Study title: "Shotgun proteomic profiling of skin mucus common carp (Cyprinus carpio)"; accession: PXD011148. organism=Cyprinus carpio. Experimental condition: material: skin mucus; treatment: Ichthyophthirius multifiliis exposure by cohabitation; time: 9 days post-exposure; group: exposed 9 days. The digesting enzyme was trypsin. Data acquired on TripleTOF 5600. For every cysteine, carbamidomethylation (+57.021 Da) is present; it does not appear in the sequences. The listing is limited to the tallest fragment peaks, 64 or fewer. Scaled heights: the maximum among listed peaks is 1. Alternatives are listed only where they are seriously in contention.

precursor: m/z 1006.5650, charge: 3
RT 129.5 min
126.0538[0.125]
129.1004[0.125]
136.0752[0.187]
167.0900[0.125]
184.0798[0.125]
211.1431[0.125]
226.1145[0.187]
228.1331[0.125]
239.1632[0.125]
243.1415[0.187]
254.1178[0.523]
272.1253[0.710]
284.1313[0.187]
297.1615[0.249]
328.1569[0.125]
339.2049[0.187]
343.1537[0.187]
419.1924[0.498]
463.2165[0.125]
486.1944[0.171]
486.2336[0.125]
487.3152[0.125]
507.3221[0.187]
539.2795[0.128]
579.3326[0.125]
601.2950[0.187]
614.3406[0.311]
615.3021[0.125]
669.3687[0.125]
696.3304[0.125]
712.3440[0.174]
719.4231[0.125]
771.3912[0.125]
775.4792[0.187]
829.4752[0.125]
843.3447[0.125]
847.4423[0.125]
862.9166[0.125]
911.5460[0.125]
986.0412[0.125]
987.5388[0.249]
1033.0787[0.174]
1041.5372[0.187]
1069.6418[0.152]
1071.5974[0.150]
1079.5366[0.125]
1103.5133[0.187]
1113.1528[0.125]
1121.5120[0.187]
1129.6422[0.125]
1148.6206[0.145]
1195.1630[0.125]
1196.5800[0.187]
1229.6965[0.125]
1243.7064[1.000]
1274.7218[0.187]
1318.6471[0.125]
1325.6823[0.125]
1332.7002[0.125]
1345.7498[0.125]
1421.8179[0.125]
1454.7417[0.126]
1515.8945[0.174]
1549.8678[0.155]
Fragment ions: y5 = 614.34, y13 = 1549.87, y18^2 = 1033.08, y21^2 +PNL = 1195.16, y22^2 +P = 1243.71, b2 +[Acetyl]-TQ = 272.13, b3 +F = 419.19, y1-18 = 129.10, b2-18 = 254.12
Best candidate: [Acetyl]-TQFLPPNLLALFAPRDPIPFLPQLEK (prob. 0.90)
Mods: acetylation on the N-terminus
Elemental formula: C146H225N33O36
Theoretical neutral mass: 3016.6790 Da
Precursor error: -1.9 ppm
Explained intensity: 31%
Bond coverage: 7 of 25
Measured neutral mass: 3016.673 Da
Order not shown by the fragments: T1-Q2, P6-L8, L9-A13, P14-L21, P22-K26